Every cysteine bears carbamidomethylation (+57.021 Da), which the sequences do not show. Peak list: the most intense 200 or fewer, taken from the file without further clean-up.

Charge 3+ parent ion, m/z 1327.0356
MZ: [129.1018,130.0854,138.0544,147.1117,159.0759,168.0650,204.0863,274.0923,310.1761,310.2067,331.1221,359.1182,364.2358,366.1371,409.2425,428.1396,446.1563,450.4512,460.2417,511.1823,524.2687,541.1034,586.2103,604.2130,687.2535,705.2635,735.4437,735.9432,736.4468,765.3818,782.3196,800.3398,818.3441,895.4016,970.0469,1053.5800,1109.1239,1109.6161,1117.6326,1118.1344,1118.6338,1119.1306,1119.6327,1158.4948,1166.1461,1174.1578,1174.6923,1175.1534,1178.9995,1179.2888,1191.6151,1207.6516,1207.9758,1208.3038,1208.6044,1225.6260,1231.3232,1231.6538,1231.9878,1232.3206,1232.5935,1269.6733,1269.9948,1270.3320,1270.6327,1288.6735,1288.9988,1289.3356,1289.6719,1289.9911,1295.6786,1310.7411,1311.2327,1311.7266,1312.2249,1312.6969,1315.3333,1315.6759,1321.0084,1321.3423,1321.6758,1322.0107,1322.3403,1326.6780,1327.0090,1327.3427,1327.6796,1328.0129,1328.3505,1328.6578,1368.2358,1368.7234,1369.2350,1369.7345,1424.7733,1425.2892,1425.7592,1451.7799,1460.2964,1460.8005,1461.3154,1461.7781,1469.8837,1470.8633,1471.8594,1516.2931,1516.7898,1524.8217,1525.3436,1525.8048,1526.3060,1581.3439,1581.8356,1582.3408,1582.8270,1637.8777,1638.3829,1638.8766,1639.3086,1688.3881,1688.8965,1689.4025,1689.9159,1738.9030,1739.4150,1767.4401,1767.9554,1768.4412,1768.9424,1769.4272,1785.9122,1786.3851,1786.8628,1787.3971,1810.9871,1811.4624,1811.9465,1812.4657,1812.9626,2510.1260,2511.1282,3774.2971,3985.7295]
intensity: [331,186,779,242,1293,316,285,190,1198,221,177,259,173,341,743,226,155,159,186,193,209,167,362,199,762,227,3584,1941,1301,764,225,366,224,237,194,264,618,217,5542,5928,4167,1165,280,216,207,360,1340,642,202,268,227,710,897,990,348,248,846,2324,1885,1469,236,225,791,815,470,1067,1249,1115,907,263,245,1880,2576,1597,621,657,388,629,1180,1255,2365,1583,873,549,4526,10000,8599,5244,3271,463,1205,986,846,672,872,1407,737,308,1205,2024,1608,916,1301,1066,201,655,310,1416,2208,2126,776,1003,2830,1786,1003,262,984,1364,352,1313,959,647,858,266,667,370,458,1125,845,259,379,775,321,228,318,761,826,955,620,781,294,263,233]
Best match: DGN[Deamidated]ASGTTLLEALDCILPPTRPTDKPLRLPLQDVYK
ID confidence: 0.98
PTMs: deamidation on N3
Calculated mass: 3978.0772 Da
Precursor error: +1.9 ppm
Share of listed intensity explained: 45%
Order not fixed by the main ion series: N3-A4, G6-T7, C15-I16, P18-T20, R21-D24, K25-Q32
Ion assignments:
* 147.1117 = y1
* 310.1761 = y2
* 409.2425 = y3
* 524.2687 = y4
* 1469.8837 = y12
* 735.4437 = y12²⁺
* 970.0469 = y16²⁺
* 1117.6326 = y19²⁺
* 1174.1578 = y20²⁺
* 1310.7411 = y22²⁺
* 1368.2358 = y23²⁺
* 1424.7733 = y24²⁺
* 1460.2964 = y25²⁺
* 1524.8217 = y26²⁺
* 1581.3439 = y27²⁺
* 1637.8777 = y28²⁺
* 1767.4401 = y31²⁺
* 1810.9871 = y32²⁺
* 1269.6733 = y34³⁺
* 1288.6735 = y35³⁺
* 359.1182 = b4
* 446.1563 = b5
* 604.2130 = b7
* 705.2635 = b8
* 818.3441 = b9
* 1785.9122 = b33²⁺
* 129.1018 = y1-H2O
* 130.0854 = y1-NH3
* 1109.1239 = y19-NH3²⁺
* 1451.7799 = y25-NH3²⁺
* 1516.2931 = y26-NH3²⁺
* 428.1396 = b5-H2O
* 586.2103 = b7-H2O
* 687.2535 = b8-H2O
* 800.3398 = b9-H2O
* 331.1221 = a4
* 1321.0084 = prec-H2O³⁺
* 159.0759 = internal-AS
* 735.9432 = y12²⁺ M+1
* 736.4468 = y12²⁺ M+2
* 1109.6161 = y19-NH3²⁺ M+1
* 1118.1344 = y19²⁺ M+1
* 1118.6338 = y19²⁺ M+2
* 1119.1306 = y19²⁺ M+3
* 1288.9988 = y35³⁺ M+1
* 1289.3356 = y35³⁺ M+2
* 1289.6719 = y35³⁺ M+3
* 1311.2327 = y22²⁺ M+1
* 1311.7266 = y22²⁺ M+2
* 1312.2249 = y22²⁺ M+3
* 1321.3423 = prec-H2O³⁺ M+1
* 1321.6758 = prec-H2O³⁺ M+2
* 1322.0107 = prec-H2O³⁺ M+3
* 1460.8005 = y25²⁺ M+1
* 1516.7898 = y26-NH3²⁺ M+1
* 1581.8356 = y27²⁺ M+1
* 1582.3408 = y27²⁺ M+2
* 1638.3829 = y28²⁺ M+1
* 1638.8766 = y28²⁺ M+2
* 1767.9554 = y31²⁺ M+1

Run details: The analysed material came from Homo sapiens. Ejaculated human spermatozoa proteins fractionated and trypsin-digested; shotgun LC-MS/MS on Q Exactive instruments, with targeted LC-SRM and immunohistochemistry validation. Experimental condition: material: ejaculated spermatozoa. Digestion protease: trypsin. Which fragmentation method? HCD.